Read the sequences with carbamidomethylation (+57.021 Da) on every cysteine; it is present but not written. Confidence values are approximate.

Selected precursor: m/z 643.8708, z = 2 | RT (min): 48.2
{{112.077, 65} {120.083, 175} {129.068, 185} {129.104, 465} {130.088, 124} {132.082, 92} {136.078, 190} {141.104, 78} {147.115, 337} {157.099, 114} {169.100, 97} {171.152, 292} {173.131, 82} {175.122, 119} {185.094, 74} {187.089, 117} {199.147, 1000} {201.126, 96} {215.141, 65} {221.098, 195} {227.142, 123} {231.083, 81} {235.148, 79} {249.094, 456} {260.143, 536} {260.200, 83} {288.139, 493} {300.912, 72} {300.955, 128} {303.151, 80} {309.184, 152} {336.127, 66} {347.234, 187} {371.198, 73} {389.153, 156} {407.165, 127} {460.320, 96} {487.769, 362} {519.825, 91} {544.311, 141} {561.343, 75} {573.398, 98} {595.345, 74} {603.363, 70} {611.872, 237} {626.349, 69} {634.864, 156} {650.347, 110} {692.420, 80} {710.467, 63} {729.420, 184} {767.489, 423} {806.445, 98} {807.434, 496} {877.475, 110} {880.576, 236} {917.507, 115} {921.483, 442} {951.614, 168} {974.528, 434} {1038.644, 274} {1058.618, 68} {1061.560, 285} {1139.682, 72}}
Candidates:
  M[+15.9949]TSAIGHLLSIK, firm, 99%
Calculated mass: 1285.7064 Da
Precursor error: +16.0 ppm
Matched intensity: 35%
Bond coverage: 9 of 11
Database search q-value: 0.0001
Residues whose order the peaks leave open: M1-T2, H7-L8
Identified fragments: y1 (147.115); y2 (260.200); y3 (347.234); y4 (460.320); y6 (710.467); y7 (767.489); y8 (880.576); y9 (951.614); y10 (1038.644); y10²⁺ (519.825); b2 (249.094); b3 (336.127); b4 (407.165); y1-H2O (129.104); y1-NH3 (130.088); y11-H2O²⁺ (561.343); b2-CH4SO (185.094); b2-H2O (231.083); b4-H2O (389.153); a2 (221.098); precursor-CH4SO²⁺ (611.872); precursor-H2O²⁺ (634.864)

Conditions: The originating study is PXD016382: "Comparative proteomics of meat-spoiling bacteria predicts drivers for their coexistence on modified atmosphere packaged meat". The sample: material: bacterial cells; medium: meat simulation medium; time: exponential growth phase. The digestion used trypsin. Spectra were acquired by HCD fragmentation; the instrument was Q Exactive HF-X.